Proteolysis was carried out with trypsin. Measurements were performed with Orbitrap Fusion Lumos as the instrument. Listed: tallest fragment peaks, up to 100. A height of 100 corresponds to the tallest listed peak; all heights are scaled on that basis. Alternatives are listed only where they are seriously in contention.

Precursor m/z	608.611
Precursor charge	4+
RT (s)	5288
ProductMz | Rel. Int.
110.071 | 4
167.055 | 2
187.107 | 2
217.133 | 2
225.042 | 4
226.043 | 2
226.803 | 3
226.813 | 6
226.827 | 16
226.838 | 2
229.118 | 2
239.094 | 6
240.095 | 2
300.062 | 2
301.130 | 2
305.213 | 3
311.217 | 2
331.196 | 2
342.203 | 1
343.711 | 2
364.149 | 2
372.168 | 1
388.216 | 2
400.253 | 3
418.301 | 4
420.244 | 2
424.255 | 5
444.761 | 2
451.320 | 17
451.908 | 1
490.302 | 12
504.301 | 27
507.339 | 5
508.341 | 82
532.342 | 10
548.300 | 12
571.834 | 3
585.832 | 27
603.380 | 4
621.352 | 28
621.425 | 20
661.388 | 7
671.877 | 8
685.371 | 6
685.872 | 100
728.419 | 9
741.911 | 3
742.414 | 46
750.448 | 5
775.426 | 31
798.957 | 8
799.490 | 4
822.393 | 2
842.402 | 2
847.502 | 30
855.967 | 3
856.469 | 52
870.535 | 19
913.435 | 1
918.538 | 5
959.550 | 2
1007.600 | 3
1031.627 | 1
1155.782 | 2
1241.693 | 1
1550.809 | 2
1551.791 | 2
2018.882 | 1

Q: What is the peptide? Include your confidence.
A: (+304.21)-INPGLAHYAEIIDVLGK(+304.21), probability 99%

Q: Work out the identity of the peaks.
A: 110.071: imm H, 229.118: int(ID), 301.130: int(HY), 305.213: tag ion, 311.217: y3^2, 342.203: int(IID), 364.149: int(YAE), 372.168: int(AHY), 418.301: b1, 451.320: y1, 504.301: b7^2, 508.341: y2, 532.342: b2, 585.832: b8^2, 621.352: b9^2, 621.425: y3, 685.872: b10^2, 742.414: b11^2, 798.957: b12^2, 856.469: b13^2, 870.535: b6, 1007.600: b7, 1241.693: b9